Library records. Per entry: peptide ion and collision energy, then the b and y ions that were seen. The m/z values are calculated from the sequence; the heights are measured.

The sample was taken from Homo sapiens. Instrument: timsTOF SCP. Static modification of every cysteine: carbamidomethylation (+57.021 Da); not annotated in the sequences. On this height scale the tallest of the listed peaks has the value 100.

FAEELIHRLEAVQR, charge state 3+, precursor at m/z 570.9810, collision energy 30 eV
#1 m/z:402.246 abundance:17 label:y3
#2 m/z:436.259 abundance:23 label:y7(2+)
#3 m/z:473.283 abundance:24 label:y4
#4 m/z:477.198 abundance:20 label:b4
#5 m/z:498.767 abundance:15 label:b8(2+)
#6 m/z:504.789 abundance:37 label:y8(2+)
#7 m/z:555.309 abundance:31 label:b9(2+)
#8 m/z:561.331 abundance:27 label:y9(2+)
#9 m/z:590.282 abundance:14 label:b5
#10 m/z:602.326 abundance:100 label:y5
#11 m/z:617.873 abundance:28 label:y10(2+)
#12 m/z:682.394 abundance:43 label:y11(2+)
#13 m/z:746.915 abundance:23 label:y12(2+)
#14 m/z:782.434 abundance:35 label:y13(2+)

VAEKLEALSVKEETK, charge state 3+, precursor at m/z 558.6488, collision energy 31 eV
#1 m/z:248.160 abundance:46 label:y2
#2 m/z:300.155 abundance:73 label:b3
#3 m/z:367.208 abundance:84 label:y6(2+)
#4 m/z:371.211 abundance:79 label:b7(2+)
#5 m/z:410.724 abundance:69 label:y7(2+)
#6 m/z:467.266 abundance:65 label:y8(2+)
#7 m/z:471.269 abundance:75 label:b9(2+)
#8 m/z:502.785 abundance:100 label:y9(2+)
#9 m/z:506.246 abundance:75 label:y4
#10 m/z:541.334 abundance:47 label:b5
#11 m/z:567.306 abundance:75 label:y10(2+)
#12 m/z:623.848 abundance:70 label:y11(2+)
#13 m/z:634.341 abundance:75 label:y5
#14 m/z:649.372 abundance:76 label:b12(2+)
#15 m/z:670.377 abundance:65 label:b6
#16 m/z:687.896 abundance:6 label:y12(2+)
#17 m/z:713.893 abundance:75 label:b13(2+)
#18 m/z:733.409 abundance:53 label:y6
#19 m/z:741.414 abundance:45 label:b7
#20 m/z:752.417 abundance:94 label:y13(2+)
#21 m/z:764.417 abundance:56 label:b14(2+)
#22 m/z:787.935 abundance:65 label:y14(2+)
#23 m/z:820.441 abundance:41 label:y7
#24 m/z:854.498 abundance:51 label:b8
#25 m/z:933.525 abundance:96 label:y8
#26 m/z:941.530 abundance:48 label:b9
#27 m/z:1004.562 abundance:51 label:y9
#28 m/z:1133.605 abundance:29 label:y10

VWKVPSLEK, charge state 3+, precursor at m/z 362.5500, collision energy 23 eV
#1 m/z:476.271 abundance:100 label:y4
#2 m/z:573.324 abundance:58 label:y5
#3 m/z:610.371 abundance:91 label:b5
#4 m/z:672.393 abundance:67 label:y6
#5 m/z:800.488 abundance:96 label:y7

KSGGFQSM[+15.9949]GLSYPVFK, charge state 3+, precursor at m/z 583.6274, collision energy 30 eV
#1 m/z:346.672 abundance:87 label:b7(2+)
#2 m/z:393.250 abundance:39 label:y3
#3 m/z:420.189 abundance:54 label:b8(2+)
#4 m/z:477.246 abundance:51 label:b5
#5 m/z:490.302 abundance:27 label:y4
#6 m/z:548.758 abundance:61 label:b11(2+)
#7 m/z:605.304 abundance:36 label:b6
#8 m/z:653.366 abundance:63 label:y5
#9 m/z:678.816 abundance:39 label:b13(2+)
#10 m/z:692.336 abundance:27 label:b7
#11 m/z:710.352 abundance:66 label:y12(2+)
#12 m/z:740.398 abundance:100 label:y6
#13 m/z:839.372 abundance:24 label:b8
#14 m/z:853.482 abundance:23 label:y7
#15 m/z:896.393 abundance:45 label:b9
#16 m/z:910.503 abundance:53 label:y8

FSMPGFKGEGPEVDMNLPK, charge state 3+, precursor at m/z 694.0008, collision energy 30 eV
#1 m/z:235.108 abundance:100 label:b2
#2 m/z:244.166 abundance:46 label:y2
#3 m/z:357.250 abundance:45 label:y3
#4 m/z:602.333 abundance:54 label:y5
#5 m/z:643.308 abundance:87 label:y12(2+)
#6 m/z:780.890 abundance:94 label:y14(2+)
#7 m/z:809.401 abundance:87 label:y15(2+)
#8 m/z:816.428 abundance:50 label:y7
#9 m/z:857.927 abundance:77 label:y16(2+)
#10 m/z:923.447 abundance:70 label:y17(2+)
#11 m/z:945.471 abundance:18 label:y8
#12 m/z:966.963 abundance:62 label:y18(2+)
#13 m/z:1038.471 abundance:48 label:b10
#14 m/z:1099.545 abundance:24 label:y10

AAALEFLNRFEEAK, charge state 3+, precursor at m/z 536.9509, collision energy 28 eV
#1 m/z:214.119 abundance:4 label:b3
#2 m/z:218.150 abundance:6 label:y2
#3 m/z:327.203 abundance:8 label:b4
#4 m/z:347.193 abundance:12 label:y3
#5 m/z:390.206 abundance:5 label:y6(2+)
#6 m/z:447.227 abundance:14 label:y7(2+)
#7 m/z:456.245 abundance:6 label:b5
#8 m/z:476.235 abundance:5 label:y4
#9 m/z:503.769 abundance:16 label:y8(2+)
#10 m/z:577.304 abundance:45 label:y9(2+)
#11 m/z:603.314 abundance:4 label:b6
#12 m/z:623.304 abundance:10 label:y5
#13 m/z:631.830 abundance:4 label:b11(2+)
#14 m/z:641.825 abundance:84 label:y10(2+)
#15 m/z:698.367 abundance:81 label:y11(2+)
#16 m/z:716.398 abundance:5 label:b7
#17 m/z:733.886 abundance:100 label:y12(2+)
#18 m/z:769.404 abundance:24 label:y13(2+)
#19 m/z:779.405 abundance:8 label:y6
#20 m/z:893.448 abundance:7 label:y7
#21 m/z:986.542 abundance:3 label:b9
#22 m/z:1006.532 abundance:4 label:y8
#23 m/z:1153.600 abundance:3 label:y9
#24 m/z:1282.643 abundance:1 label:y10
#25 m/z:1391.695 abundance:5 label:b12